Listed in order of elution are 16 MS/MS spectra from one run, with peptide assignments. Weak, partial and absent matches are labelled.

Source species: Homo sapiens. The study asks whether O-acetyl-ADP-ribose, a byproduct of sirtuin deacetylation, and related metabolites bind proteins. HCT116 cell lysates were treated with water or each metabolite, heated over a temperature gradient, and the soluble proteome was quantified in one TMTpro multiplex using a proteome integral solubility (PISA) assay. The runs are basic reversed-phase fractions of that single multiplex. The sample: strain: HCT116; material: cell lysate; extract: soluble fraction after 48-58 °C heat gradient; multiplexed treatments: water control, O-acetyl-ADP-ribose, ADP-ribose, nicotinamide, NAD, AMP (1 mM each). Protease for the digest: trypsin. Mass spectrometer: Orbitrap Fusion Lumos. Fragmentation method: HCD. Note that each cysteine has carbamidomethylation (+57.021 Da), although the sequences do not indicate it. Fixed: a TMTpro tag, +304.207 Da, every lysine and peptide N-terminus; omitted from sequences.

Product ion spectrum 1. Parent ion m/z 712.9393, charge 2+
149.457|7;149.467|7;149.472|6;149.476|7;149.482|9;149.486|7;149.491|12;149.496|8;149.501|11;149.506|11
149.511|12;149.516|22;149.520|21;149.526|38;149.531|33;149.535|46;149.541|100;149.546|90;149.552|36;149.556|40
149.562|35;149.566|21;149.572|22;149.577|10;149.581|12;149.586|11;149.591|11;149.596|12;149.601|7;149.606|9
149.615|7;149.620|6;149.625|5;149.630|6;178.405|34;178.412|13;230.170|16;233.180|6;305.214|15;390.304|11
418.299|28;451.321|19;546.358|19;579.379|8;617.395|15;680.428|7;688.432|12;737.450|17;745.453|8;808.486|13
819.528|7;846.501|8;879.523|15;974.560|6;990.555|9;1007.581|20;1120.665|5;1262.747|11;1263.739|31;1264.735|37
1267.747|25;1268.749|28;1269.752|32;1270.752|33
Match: IQAAGTQK
Certainty: near certain, 99%
Modified residues: only the fixed ones
Elemental formula: C50[13C]14H111N13[15N]4O18
Calculated monoisotopic mass: 1423.8644 Da
Taxon: Homo sapiens
Fragment matches:
305.21: cleaved tag
390.30: a1
418.30: b1
451.32: y1
546.36: b2
579.38: y2
617.40: b3
680.43: y3
688.43: b4
737.45: y4
745.45: b5
808.49: y5
846.50: b6
879.52: y6
974.56: b7
990.56: y7-17
1007.58: y7

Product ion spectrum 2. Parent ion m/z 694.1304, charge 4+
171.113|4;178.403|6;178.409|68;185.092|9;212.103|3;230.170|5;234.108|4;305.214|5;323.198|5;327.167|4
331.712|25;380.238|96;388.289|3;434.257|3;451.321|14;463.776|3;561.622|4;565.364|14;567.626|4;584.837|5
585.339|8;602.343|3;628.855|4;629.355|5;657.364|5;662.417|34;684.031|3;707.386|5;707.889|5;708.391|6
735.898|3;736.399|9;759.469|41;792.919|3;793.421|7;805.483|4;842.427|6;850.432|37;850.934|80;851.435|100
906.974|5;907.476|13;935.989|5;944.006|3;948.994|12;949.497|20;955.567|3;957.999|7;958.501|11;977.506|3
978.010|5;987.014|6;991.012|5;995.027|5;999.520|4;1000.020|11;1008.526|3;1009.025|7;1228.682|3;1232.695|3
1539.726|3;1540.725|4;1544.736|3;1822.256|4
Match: PEEGRPVVSGTGNDITTPPNK
Certainty: near certain, 99%
Modified residues: only the fixed ones
Elemental formula: C107[13C]14H199N29[15N]4O40
Calculated monoisotopic mass: 2772.4903 Da
Taxon: Homo sapiens
Fragment matches:
305.21: cleaved tag
323.20: y3-17^2+
331.71: y3^2+
380.24: y4^2+
451.32: y1
565.36: y2
584.84: b8^2+
662.42: y3
707.39: b11^2+
707.89: b11^2+ isotope
708.39: b11^2+ 2nd isotope
735.90: b12^2+
759.47: y4
792.92: b13^2+
850.43: b14^2+
906.97: b15^2+
948.99: b16-17^2+
949.50: b16-17^2+ isotope

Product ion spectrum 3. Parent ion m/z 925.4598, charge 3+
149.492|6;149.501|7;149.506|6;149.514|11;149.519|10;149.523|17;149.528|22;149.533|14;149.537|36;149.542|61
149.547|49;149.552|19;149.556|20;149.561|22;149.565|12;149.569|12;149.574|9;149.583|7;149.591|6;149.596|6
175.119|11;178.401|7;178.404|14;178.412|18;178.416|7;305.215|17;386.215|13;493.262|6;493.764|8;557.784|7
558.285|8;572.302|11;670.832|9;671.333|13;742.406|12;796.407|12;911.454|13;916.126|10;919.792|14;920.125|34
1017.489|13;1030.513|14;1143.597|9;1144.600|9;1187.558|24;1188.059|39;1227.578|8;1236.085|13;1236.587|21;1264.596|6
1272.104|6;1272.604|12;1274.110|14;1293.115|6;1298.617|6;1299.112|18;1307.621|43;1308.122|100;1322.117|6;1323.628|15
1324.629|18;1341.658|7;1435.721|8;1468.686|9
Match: PPGGESSNLFGSPEEATPSSRPNR
Certainty: very likely, 90%
Modified residues: only the fixed ones
Elemental formula: C111[13C]7H185N33[15N]2O42
Calculated monoisotopic mass: 2773.3592 Da
Taxon: Homo sapiens
Fragment matches:
175.12: y1
305.22: cleaved tag
386.22: y3
493.26: y9^2+
557.78: y10^2+
558.29: y10^2+ isotope
670.83: y12^2+
671.33: y12^2+ isotope
742.41: b5
796.41: y7-17
919.79: precursor-17^3+
920.13: precursor-17^3+ isotope
1030.51: b8
1143.60: b9
1144.60: b9 isotope
1323.63: y12-17
1324.63: y12-17 isotope

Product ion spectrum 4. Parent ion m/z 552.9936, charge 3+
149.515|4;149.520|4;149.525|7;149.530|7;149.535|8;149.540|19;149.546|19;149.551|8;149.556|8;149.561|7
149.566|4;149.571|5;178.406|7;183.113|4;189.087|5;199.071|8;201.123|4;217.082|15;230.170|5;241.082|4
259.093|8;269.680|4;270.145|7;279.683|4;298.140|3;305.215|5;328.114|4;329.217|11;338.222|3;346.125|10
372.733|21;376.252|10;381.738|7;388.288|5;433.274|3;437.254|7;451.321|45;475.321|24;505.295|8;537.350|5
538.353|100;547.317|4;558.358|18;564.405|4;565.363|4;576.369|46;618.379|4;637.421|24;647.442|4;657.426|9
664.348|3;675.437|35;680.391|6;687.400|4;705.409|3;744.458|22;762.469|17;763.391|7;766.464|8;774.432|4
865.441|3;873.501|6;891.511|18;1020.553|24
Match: AVTVSEEVSK
Certainty: near certain, 99%
Modified residues: only the fixed ones
Elemental formula: C60[13C]14H127N13[15N]4O24
Calculated monoisotopic mass: 1655.9591 Da
Taxon: Homo sapiens
Fragment matches:
183.11: internal VT-18
189.09: internal SE-28
199.07: internal SE-18
201.12: internal VT
217.08: internal SE
241.08: internal EE-18
259.09: internal EE
269.68: y2^2+
305.22: cleaved tag
328.11: internal SEE-18
346.13: internal SEE
376.25: b1
451.32: y1
475.32: b2
538.35: y2
547.32: precursor-17^3+
558.36: b3-18
576.37: b3
637.42: y3
647.44: a4
657.43: b4-18
675.44: b4
744.46: b5-18
762.47: b5
766.46: y4
873.50: b6-18
891.51: b6
1020.55: b7

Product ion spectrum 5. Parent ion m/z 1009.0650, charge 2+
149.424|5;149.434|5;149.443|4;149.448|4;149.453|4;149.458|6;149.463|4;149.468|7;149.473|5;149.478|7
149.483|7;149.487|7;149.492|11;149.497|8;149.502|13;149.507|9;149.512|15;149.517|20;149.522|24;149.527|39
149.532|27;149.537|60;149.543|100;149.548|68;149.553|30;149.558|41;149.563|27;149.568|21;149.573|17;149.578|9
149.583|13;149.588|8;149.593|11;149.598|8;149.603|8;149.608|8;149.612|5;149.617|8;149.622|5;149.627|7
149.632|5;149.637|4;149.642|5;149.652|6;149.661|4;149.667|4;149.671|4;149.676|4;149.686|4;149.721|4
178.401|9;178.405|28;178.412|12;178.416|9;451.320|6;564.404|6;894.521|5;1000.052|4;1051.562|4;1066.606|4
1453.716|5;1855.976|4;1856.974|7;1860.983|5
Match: STQESLTAGGTDLK isolated at M+1
Certainty: long shot, 35%
Fragment matches:
451.32: y1
564.40: y2
894.52: y6
1000.05: precursor-17^2+
1051.56: b7
1066.61: y8

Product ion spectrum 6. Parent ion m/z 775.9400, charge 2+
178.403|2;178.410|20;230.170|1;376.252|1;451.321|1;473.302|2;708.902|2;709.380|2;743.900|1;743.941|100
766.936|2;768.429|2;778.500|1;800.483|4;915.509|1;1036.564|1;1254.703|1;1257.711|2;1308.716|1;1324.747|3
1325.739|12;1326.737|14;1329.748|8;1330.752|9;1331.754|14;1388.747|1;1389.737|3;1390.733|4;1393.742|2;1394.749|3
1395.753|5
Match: ALM[Oxidation]DEVVK with a sodium ion in place of a proton (+21.982 Da); the site is not settled
Certainty: toss-up, 40%
Fragment matches:
376.25: b1
451.32: y1
709.38: b4-64
743.94: precursor-64^2+
766.94: precursor-18^2+
778.50: y4
915.51: y5
1036.56: b7-64

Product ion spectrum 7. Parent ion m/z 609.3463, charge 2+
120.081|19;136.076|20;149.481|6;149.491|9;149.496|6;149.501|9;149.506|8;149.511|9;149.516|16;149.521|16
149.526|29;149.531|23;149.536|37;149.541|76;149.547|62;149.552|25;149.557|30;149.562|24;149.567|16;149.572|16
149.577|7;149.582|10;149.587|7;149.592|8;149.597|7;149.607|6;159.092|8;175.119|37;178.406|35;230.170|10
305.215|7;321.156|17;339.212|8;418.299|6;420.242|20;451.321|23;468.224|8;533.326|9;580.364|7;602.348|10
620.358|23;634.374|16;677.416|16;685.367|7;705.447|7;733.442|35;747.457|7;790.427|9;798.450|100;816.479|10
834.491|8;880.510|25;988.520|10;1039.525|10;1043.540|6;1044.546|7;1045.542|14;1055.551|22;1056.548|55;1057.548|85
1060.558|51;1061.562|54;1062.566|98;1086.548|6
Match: DISLFYR
Certainty: near certain, 99%
Modified residues: only the fixed ones
Elemental formula: C51[13C]7H89N11[15N]2O15
Calculated monoisotopic mass: 1216.6777 Da
Taxon: Homo sapiens
Fragment matches:
120.08: immonium F
136.08: immonium Y
175.12: y1
305.22: cleaved tag
321.16: y2-17
420.24: b1
468.22: y3-17
533.33: b2
602.35: b3-18
620.36: b3
685.37: y5
705.45: a4
733.44: b4
798.45: y6
880.51: b5

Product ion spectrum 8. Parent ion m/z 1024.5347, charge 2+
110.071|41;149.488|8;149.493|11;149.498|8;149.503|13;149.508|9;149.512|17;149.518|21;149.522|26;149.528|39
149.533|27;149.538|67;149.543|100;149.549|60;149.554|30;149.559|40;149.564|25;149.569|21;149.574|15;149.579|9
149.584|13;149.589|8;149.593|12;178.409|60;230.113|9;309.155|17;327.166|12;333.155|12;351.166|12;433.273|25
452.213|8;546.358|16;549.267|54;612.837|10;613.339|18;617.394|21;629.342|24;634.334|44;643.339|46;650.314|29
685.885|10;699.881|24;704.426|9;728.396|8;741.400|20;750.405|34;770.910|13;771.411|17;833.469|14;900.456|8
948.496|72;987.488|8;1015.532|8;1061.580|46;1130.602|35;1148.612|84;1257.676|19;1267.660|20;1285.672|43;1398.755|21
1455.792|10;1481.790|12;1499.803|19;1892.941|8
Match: QLASEDISHITPTQGF
Certainty: near certain, 99%
Modified residues: only the fixed ones
Elemental formula: C84[13C]7H143N21[15N]2O30
Calculated monoisotopic mass: 2047.0547 Da
Taxon: Homo sapiens
Fragment matches:
110.07: immonium H
230.11: internal TQ
309.16: internal PTQ-18
327.17: internal PTQ
333.16: y3-18
351.17: y3
433.27: b1
452.21: y4
546.36: b2
549.27: y5
617.39: b3
634.33: b9-18^2+
643.34: b9^2+
650.31: y6
699.88: b10^2+
704.43: b4
741.40: b11-18^2+
750.41: b11^2+
833.47: b5
900.46: y8
948.50: b6
987.49: y9
1015.53: precursor-18^2+
1061.58: b7
1130.60: b8-18
1148.61: b8
1257.68: a9
1267.66: b9-18
1285.67: b9
1398.76: b10
1481.79: b11-18
1499.80: b11

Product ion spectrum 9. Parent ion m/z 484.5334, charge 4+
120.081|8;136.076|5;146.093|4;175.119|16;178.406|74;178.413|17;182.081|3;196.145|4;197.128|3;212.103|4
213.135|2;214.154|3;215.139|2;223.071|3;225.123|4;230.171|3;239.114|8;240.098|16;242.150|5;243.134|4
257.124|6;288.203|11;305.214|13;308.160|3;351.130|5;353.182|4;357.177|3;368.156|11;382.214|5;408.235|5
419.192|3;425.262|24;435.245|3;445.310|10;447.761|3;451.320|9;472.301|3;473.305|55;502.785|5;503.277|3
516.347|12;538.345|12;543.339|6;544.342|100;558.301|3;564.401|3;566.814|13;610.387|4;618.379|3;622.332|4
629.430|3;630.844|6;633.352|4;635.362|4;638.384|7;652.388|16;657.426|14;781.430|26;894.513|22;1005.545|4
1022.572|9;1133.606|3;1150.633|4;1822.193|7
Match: PAALQQQLENIHLR
Certainty: near certain, 99%
Modified residues: only the fixed ones
Elemental formula: C79[13C]7H144N24[15N]2O24
Calculated monoisotopic mass: 1934.1022 Da
Taxon: Homo sapiens
Fragment matches:
175.12: y1
213.14: y3^2+
214.15: internal LQ-28
215.14: internal LE-28
225.12: internal LE-18
242.15: internal LQ
243.13: internal LE
257.12: internal QQ
288.20: y2
305.21: cleaved tag
357.18: internal LEN
382.21: y6-18^2+
408.24: y3-17
425.26: y3
445.31: a2
447.76: y7^2+
473.31: b2
502.79: y8-18^2+
503.28: y8-17^2+
516.35: a3
538.35: y4
544.34: b3
566.81: y9-18^2+
629.43: a4
630.84: y10-18^2+
635.36: y5-17
652.39: y5
657.43: b4
781.43: y6
894.51: y7
1005.55: y8-17
1022.57: y8
1133.61: y9-17
1150.63: y9

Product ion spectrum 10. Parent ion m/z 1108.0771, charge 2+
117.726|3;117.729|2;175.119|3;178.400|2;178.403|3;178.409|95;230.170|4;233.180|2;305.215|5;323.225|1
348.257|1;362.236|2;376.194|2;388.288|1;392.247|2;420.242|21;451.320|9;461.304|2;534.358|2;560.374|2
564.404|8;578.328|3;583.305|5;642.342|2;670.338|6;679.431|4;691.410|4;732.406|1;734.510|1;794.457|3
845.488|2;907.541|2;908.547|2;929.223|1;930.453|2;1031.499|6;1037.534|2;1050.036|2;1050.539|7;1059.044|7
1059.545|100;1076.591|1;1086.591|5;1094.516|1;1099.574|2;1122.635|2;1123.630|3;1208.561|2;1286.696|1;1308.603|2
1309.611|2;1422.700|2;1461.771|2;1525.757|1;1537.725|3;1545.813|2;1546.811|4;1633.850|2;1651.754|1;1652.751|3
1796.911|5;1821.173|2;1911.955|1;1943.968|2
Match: N[Deamidated]YSPYYNTIDDLK
Certainty: near certain, 99%
Modified residues: deamidation on N1
Elemental formula: C89[13C]14H153N17[15N]4O32
Calculated monoisotopic mass: 2214.1342 Da
Taxon: Homo sapiens
Fragment matches:
305.22: cleaved tag
392.25: a1
420.24: b1
451.32: y1
564.40: y2
583.31: b2
642.34: a3
670.34: b3
679.43: y3
794.46: y4
907.54: y5
908.55: y5 isotope
930.45: b5
1122.64: y7
1308.60: b8
1309.61: b8 isotope
1545.81: y10
1546.81: y10 isotope
1651.75: b11
1652.75: b11 isotope

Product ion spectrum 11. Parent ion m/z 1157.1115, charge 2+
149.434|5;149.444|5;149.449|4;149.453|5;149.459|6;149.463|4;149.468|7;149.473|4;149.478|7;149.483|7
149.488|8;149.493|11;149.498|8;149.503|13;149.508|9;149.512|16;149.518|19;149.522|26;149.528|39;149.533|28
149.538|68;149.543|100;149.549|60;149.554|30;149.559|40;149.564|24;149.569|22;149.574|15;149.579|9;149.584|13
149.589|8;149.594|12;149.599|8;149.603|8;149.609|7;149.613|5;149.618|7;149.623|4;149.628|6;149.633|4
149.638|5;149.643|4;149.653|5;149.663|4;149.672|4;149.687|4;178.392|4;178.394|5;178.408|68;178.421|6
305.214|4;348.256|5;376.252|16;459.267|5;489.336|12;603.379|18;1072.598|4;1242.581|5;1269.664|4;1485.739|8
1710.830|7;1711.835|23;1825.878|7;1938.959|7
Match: ALNPESEQYYIIEVNAR
Certainty: toss-up, 40%
Fragment matches:
305.21: cleaved tag
348.26: a1
376.25: b1
459.27: y4
489.34: b2
603.38: b3
1710.83: y14

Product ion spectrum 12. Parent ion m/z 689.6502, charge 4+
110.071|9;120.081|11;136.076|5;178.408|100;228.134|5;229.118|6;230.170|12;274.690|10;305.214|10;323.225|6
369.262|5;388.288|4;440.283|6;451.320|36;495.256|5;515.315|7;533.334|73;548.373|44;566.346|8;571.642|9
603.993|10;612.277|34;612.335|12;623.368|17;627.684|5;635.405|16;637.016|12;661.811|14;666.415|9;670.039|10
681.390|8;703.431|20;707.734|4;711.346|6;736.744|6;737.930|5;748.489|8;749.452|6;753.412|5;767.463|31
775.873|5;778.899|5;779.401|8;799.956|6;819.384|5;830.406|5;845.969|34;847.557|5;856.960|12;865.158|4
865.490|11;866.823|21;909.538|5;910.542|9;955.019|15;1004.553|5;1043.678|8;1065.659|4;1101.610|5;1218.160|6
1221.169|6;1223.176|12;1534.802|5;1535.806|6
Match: KYEQGFITDPVVLSPK and a sodium ion in place of a proton (+21.982 Da), position not fixed by the fragments
Certainty: very likely, 90%
Taxon: Homo sapiens
Fragment matches:
120.08: immonium F
136.08: immonium Y
274.69: y2^2+
305.21: cleaved tag
369.26: b1^2+
451.32: y1
515.32: b3^2+
548.37: y2
635.41: y3
681.39: b6^2+
737.93: b7^2+
748.49: y4
799.96: y12^2+
847.56: y5
856.96: b9^2+
955.02: b11^2+
1004.55: b12^2+
1043.68: y7

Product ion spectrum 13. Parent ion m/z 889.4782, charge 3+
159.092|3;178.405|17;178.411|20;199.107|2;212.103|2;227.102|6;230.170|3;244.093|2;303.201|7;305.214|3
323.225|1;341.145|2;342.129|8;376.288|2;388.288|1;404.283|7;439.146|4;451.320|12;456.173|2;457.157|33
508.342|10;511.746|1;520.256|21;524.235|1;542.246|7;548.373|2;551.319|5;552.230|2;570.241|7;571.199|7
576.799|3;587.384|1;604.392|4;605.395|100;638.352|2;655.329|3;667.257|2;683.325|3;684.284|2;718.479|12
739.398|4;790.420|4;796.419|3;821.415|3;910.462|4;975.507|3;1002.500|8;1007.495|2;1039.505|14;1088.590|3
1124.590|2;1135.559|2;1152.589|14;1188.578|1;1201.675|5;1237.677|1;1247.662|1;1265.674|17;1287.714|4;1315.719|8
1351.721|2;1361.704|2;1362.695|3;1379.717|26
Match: VM[Oxidation]STGNELLNPEDDLLPGK
Certainty: near certain, 99%
Modified residues: oxidation on M2
Elemental formula: C103[13C]14H194N24[15N]4O39S
Calculated monoisotopic mass: 2665.4130 Da
Taxon: Homo sapiens
Fragment matches:
199.11: internal PE-28
212.10: internal NP
227.10: internal PE
244.09: internal NE
303.20: y3^2+
305.21: cleaved tag
341.15: internal NPE
342.13: internal PED
376.29: a1
404.28: b1
451.32: y1
456.17: internal NPED
457.16: internal PEDD
508.34: y2
551.32: b2
570.24: internal PEDDL
587.38: y3-18
605.40: y3
638.35: b3
683.33: internal PEDDLL
718.48: y4
739.40: b4
796.42: b5
910.46: b6
975.51: b7-64
1039.51: b7
1088.59: b8-64
1124.59: a8
1135.56: b8-17
1152.59: b8
1201.68: b9-64
1237.68: a9
1247.66: b9-18
1265.67: b9
1287.71: y9
1315.72: b10-64
1351.72: a10
1361.70: b10-18
1362.70: b10-17
1379.72: b10

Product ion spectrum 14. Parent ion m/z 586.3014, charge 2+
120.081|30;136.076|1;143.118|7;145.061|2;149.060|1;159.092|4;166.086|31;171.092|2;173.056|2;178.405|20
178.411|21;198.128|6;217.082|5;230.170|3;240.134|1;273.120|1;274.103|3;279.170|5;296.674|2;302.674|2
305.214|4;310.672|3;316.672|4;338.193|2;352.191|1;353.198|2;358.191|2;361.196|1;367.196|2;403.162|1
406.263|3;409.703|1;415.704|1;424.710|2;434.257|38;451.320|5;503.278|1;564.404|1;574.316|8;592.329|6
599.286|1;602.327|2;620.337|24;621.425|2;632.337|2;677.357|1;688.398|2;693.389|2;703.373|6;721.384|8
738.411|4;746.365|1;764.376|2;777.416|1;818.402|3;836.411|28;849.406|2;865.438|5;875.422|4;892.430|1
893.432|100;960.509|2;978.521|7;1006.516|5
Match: EWTDGLF
Certainty: near certain, 98%
Modified residues: only the fixed ones
Elemental formula: C49[13C]7H79N9[15N]2O16
Calculated monoisotopic mass: 1170.5882 Da
Fragment matches:
120.08: immonium F
145.06: internal DG-28
159.09: immonium W
166.09: y1
173.06: internal DG
217.08: internal TD
274.10: internal TDG
279.17: y2
305.21: cleaved tag
403.16: internal WTD
406.26: a1
434.26: b1
602.33: b2-18
620.34: b2
693.39: a3
703.37: b3-18
721.38: b3
818.40: b4-18
836.41: b4
865.44: a5
875.42: b5-18
893.43: b5
978.52: a6
1006.52: b6

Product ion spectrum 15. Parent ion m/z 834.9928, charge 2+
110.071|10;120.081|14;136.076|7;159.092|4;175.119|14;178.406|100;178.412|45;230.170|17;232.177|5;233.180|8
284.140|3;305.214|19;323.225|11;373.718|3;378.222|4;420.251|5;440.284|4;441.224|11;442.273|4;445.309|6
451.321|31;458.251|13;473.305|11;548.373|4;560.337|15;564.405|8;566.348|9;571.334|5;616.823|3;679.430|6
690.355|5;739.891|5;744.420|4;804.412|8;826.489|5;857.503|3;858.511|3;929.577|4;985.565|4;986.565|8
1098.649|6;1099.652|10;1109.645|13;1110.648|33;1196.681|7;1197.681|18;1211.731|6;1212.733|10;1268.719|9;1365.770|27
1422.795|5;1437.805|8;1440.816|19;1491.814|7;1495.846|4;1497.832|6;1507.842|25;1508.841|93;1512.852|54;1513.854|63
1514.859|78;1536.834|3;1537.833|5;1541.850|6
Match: PASPSLQLLPWR
Certainty: very likely, 90%
Modified residues: only the fixed ones
Elemental formula: C72[13C]7H126N18[15N]2O19
Calculated monoisotopic mass: 1667.9684 Da
Taxon: Homo sapiens
Fragment matches:
159.09: immonium W
175.12: y1
305.21: cleaved tag
441.22: y3-17
445.31: a2
458.25: y3
473.31: b2
560.34: b3
571.33: y4
744.42: b5
857.50: b6
858.51: b6 isotope
985.57: b7
1098.65: b8
1109.65: y9
1196.68: y10
1211.73: b9

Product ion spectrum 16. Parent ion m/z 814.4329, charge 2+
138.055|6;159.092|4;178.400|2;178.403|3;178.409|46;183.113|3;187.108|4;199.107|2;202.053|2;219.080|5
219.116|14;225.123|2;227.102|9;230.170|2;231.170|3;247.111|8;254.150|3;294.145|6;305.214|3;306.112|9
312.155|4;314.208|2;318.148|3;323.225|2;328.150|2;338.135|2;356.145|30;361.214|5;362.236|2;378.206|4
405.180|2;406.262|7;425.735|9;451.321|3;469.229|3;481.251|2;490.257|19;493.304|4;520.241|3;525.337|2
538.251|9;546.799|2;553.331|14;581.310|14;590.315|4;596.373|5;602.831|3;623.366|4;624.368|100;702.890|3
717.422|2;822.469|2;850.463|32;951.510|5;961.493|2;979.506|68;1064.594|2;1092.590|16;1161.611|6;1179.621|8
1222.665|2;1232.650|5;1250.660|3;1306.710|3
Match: TFAPEEISAM[Oxidation]VL
Certainty: near certain, 99%
Modified residues: oxidation on M10
Elemental formula: C67[13C]7H119N13[15N]2O23S
Calculated monoisotopic mass: 1626.8500 Da
Taxon: Homo sapiens
Fragment matches:
199.11: internal PE-28
219.08: internal AM[Oxidation]
219.12: internal M[Oxidation]V-28
227.10: internal PE
231.17: y2
247.11: internal M[Oxidation]V
305.21: cleaved tag
306.11: internal SAM[Oxidation]
314.21: y3-64
318.15: internal AM[Oxidation]V
338.14: internal PEE-18
356.15: internal PEE
378.21: y3
405.18: internal SAM[Oxidation]V
406.26: b1
469.23: internal PEEI
525.34: a2
553.33: b2
596.37: a3
624.37: b3
822.47: a5
850.46: b5
951.51: a6
961.49: b6-18
979.51: b6
1064.59: a7
1092.59: b7
1161.61: b8-18
1179.62: b8
1222.67: a9
1232.65: b9-18
1250.66: b9